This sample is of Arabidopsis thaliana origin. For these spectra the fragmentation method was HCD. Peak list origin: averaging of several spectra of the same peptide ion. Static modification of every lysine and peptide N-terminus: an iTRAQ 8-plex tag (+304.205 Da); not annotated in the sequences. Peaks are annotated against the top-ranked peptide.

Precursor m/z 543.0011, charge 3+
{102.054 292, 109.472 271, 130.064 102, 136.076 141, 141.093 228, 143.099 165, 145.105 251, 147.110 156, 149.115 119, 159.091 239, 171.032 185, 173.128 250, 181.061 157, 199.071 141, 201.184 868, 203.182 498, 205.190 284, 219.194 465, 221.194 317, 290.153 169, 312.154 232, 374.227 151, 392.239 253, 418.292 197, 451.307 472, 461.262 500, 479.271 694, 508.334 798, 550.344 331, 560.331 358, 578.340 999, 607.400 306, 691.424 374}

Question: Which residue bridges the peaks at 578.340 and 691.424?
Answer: They sit 113.084 apart, and that matches leucine or isoleucine (L/I) (residue mass 113.084).

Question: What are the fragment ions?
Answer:
- Imm-E, 102.05
- b1+, 392.24
- y1+, 451.31
- b2-H2O+, 461.26
- b2+, 479.27
- y2+, 508.33
- a3+, 550.34
- b3-H2O+, 560.33
- b3+, 578.34
- y3+, 607.40
- b4+, 691.42

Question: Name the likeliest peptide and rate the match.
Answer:
1) SSVLESIVGK | 99%

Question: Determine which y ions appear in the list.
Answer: y1, y2 and y3.

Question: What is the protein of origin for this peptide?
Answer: Phragmoplastin DRP1A (DRP1A, P42697), residues 48 to 57.

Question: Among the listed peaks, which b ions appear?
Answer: b1, b2, b3 and b4.

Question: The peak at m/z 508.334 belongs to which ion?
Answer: Assignment for m/z 508.334: y2+, i.e. the last 2 residues (GK), charge 1+.